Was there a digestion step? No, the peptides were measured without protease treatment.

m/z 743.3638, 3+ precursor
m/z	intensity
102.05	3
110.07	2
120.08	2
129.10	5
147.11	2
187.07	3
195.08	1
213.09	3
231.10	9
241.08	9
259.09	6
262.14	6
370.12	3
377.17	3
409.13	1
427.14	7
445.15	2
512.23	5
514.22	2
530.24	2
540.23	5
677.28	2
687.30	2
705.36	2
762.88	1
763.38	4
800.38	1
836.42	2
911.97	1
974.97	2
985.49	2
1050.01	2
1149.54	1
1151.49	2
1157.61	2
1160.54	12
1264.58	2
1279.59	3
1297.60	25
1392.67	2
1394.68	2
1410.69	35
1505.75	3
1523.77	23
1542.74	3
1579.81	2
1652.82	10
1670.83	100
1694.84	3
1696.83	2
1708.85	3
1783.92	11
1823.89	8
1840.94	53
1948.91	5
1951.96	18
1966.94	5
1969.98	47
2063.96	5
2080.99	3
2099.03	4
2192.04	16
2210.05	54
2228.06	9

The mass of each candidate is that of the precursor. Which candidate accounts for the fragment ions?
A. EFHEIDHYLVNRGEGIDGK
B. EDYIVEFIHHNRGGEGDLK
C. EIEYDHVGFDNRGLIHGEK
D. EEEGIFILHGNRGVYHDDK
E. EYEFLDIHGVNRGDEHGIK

Chosen: D (EEEGIFILHGNRGVYHDDK). The number of matched b and y ions is 5 for A, 3 for B, 3 for C, 19 for D and 3 for E.

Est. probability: 0.99
Ions assigned: 102.05 [a1], 110.07 [immonium H], 120.08 [immonium F], 129.10 [y1-H2O], 147.11 [y1], 187.07 [internal-EG], 231.10 [a2], 241.08 [b2-H2O], 259.09 [b2], 262.14 [y2], 370.12 [b3-H2O], 377.17 [y3], 427.14 [b4-H2O], 445.15 [b4], 514.22 [y4], 540.23 [b5-H2O], 677.28 [y5], 687.30 [b6-H2O], 800.38 [b7-H2O], 911.97 [y16-H2O^2+], 974.97 [b17-H2O^2+], 985.49 [y17^2+], 1050.01 [y18^2+], 1160.54 [y10], 1279.59 [y11-H2O], 1297.60 [y11], 1392.67 [y12-H2O], 1410.69 [y12], 1505.75 [y13-H2O], 1523.77 [y13], 1652.82 [y14-H2O], 1670.83 [y14], 1696.83 [b15-H2O], 1783.92 [y15], 1840.94 [y16], 1948.91 [b17-H2O], 1951.96 [y17-H2O], 1966.94 [b17], 1969.98 [y17], 2063.96 [b18-H2O], 2099.03 [y18], 2228.06 [precursor]